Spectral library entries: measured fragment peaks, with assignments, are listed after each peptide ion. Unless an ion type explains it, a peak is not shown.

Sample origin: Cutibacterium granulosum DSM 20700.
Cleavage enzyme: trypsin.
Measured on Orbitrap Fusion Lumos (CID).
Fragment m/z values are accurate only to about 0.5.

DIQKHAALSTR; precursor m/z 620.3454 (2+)
-----
peak 883.57 100 "y8"
peak 611.20 55 "precursor-H2O++"
peak 884.58 43 "y8 iso1"
peak 755.48 18 "y7"
peak 604.33 16 "b5-H2O"
peak 693.36 15 "b6"
peak 339.21 11 "b3-H2O"
peak 547.41 11 "y5"
peak 866.59 9 "y8-NH3"
peak 877.42 6 "b8"
peak 201.24 6 "a2"
peak 548.29 5 "y5 iso1"
peak 258.15 5 "y2-H2O"
peak 363.17 4 "y3"
-----
Probability correct: 99%

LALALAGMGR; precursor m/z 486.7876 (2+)
-----
peak 420.20 100 "y4"
peak 553.37 80 "b6"
peak 491.25 64 "y5"
peak 369.24 55 "b4"
peak 604.38 46 "y6"
peak 675.43 30 "y7"
peak 788.50 27 "y8"
peak 554.36 19 "b6 iso1"
peak 394.88 19 "y8++"
peak 421.19 18 "y4 iso1"
peak 741.42 16 "b8"
peak 298.11 16 "b3"
peak 185.06 16 "b2"
peak 363.22 16 "y3"
peak 610.35 14 "b7"
peak 477.91 13 "precursor-H2O++"
peak 605.35 12 "y6 iso1"
peak 789.51 11 "y8 iso1"
peak 492.28 10 "y5 iso1"
peak 232.18 9 "y2"
peak 370.26 9 "b4 iso1"
peak 676.44 9 "y7 iso1"
peak 341.25 9 "a4"
peak 175.10 5 "y1"
peak 270.15 5 "a3"
peak 742.50 4 "b8 iso1"
peak 611.37 3 "b7 iso1"
peak 798.49 3 "b9"
peak 364.21 3 "y3 iso1"
-----
Probability correct: 99%